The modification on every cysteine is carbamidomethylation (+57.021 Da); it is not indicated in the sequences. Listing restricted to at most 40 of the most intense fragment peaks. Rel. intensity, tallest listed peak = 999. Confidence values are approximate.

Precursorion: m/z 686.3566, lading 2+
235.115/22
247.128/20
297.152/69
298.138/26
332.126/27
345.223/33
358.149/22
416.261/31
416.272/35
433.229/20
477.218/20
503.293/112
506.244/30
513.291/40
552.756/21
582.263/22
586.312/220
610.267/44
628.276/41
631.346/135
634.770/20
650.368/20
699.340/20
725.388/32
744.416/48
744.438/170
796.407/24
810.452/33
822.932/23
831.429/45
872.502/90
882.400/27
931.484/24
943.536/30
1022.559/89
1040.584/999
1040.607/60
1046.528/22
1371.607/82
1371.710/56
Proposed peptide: EAMPAQLQSALGR (0.99)
Modifications: none | Elemental formula: C57H98N18O19S | Mass error: +0.7 ppm | Cleavages seen: 9 of 12 | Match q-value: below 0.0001 | Organism: Caulobacter vibrioides | Measured neutral mass: 1370.699 Da | Residues whose order the peaks leave open: E1-A2, L11-R13
Interpreted peaks: y10 (1040.584), y11²⁺ (586.312), y7 (744.438), y6 (631.346), y5 (503.293), y8 (872.502), y10-H2O (1022.559), parent (1371.710), b6-H2O (610.267), b6 (628.276), y3 (345.223), y4 (416.261), y9 (943.536), b3 (332.126)

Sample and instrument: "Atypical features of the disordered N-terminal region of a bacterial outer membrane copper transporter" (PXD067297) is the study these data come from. The sample was obtained from Caulobacter vibrioides NA1000. Experimental condition: strain: NA1000; medium: PYE. Protein digestion was performed with trypsin. The data come from timsTOF Pro.